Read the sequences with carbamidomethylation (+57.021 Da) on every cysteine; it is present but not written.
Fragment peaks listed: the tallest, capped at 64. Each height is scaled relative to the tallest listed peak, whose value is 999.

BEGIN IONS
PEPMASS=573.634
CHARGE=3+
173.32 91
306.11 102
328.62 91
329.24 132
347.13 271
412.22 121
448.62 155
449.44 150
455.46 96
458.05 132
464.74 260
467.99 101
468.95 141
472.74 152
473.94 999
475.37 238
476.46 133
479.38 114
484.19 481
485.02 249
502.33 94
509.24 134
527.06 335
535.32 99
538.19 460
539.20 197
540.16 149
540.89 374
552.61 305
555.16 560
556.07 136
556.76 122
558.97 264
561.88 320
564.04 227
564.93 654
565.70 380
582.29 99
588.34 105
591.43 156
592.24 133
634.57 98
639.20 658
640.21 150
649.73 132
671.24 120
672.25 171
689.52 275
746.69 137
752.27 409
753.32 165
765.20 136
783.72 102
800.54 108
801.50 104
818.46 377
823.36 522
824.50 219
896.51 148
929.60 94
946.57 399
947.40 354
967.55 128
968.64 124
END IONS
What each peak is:
538.19,y4
639.20,y5
752.27,y6
823.36,y7
412.22,y7^2
468.95,y8^2
555.16,b5
896.51,b8
448.62,b8^2
967.55,b9
484.19,b9^2
540.89,b10^2
591.43,b11^2
475.37,b9-H2O^2
539.20,y4 iso1
556.07,b5 iso1
640.21,y5 iso1
753.32,y6 iso1
824.50,y7 iso1
Putative peptide: EKPTVDIIAITDEM(+15.99)K 0.90
Mods: oxidation on M14 | Explained intensity: 37% | From protein: 60S ribosomal protein L13 (KP509_21G071200, A0A8T2SEB7) | Residues: 158-172 | Taxon: Ceratopteris richardii | Order taken from the database: E1-V5, D6-I7, D12-K15

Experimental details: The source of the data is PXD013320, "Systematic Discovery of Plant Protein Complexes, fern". The sample was prepared from Ceratopteris richardii. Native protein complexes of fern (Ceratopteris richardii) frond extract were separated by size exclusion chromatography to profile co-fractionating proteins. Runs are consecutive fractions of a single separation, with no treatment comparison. Recorded for this sample: run type: fraction series; material: frond extract; extract: native extract, size exclusion chromatography. Enzyme: trypsin. Data were collected on Orbitrap Fusion. Fragment m/z values are accurate only to about 0.5.